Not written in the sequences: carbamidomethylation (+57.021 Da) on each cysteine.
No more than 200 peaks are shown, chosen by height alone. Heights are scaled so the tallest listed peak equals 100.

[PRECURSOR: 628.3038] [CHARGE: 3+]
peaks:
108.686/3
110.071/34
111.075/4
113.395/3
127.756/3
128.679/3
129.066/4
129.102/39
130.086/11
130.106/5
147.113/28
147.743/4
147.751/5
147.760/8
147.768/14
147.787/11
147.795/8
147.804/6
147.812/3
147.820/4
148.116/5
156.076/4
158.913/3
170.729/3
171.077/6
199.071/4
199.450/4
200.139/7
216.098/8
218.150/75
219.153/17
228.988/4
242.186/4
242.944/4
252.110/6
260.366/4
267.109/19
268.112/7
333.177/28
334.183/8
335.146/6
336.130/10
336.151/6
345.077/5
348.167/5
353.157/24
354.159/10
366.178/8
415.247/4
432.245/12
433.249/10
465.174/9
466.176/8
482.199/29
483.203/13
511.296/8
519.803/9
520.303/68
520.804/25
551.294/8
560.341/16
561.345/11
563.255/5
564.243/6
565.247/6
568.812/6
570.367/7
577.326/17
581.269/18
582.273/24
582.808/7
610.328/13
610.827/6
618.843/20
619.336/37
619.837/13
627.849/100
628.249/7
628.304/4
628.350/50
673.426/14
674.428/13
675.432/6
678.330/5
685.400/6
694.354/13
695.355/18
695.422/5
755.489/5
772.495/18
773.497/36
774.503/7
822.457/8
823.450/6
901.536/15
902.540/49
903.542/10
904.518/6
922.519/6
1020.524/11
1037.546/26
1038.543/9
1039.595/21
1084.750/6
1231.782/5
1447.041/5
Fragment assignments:
- 147.113: y1 +K
- 218.150: y2 +A
- 333.177: y3 +D
- 432.245: y4 +V
- 560.341: y5 +K
- 673.426: y6 +I
- 772.495: y7 +V
- 901.536: y8 +E
- 519.803: y9²⁺ +H
- 129.102: y1-H2O
- 130.086: y1-NH3
- 200.139: y2-H2O
- 628.304: precursor³⁺
- 348.167: internal HEV-H2O
- 366.178: internal HEV
- 110.071: immonium H
- 111.075: immonium H M+1
- 130.106: y1-H2O M+1
- 219.153: y2 M+1
- 334.183: y3 M+1
- 561.345: y5 M+1
Peptide: (+42.01)-IS(+79.97)VKT(+79.97)NHEVIKVDAK - high, 90%
Molecular formula: C76H133N21O30P2; Monoisotopic mass: 1881.9002 Da; Backbone bonds with an ion: 9 of 14; Measured neutral mass: 1881.890 Da; Order not shown by the fragments: I1-N6

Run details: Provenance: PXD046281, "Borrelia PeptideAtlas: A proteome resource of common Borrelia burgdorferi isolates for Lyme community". Sample source (organism): Borreliella burgdorferi. Sample details: run type: fraction series; strain: B31-5A4; extract: total proteome, high pH reversed-phase fractionation; fraction: fraction 12.